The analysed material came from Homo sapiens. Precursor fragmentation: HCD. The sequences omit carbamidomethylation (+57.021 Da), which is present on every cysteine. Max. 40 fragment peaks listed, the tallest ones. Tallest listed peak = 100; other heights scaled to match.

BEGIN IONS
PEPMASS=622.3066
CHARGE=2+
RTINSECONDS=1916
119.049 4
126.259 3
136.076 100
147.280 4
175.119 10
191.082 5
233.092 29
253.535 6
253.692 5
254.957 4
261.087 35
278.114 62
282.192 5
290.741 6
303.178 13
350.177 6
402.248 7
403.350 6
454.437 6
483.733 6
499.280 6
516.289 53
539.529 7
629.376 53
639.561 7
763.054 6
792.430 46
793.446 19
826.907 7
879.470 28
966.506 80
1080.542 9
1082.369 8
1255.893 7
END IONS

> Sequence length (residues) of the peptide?
10 residues.

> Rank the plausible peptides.
#1 YNSSYLNVQR: confident

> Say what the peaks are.
mz,ion
136.076,Imm-Y
175.119,y1
261.087,b2-NH3
278.114,b2
303.178,y2
402.248,y3
516.289,y4
629.376,y5
792.430,y6
879.470,y7
966.506,y8
1080.542,y9

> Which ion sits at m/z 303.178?
The peak at m/z 303.178 belongs to y2, i.e. the last 2 residues (QR), charge 1+.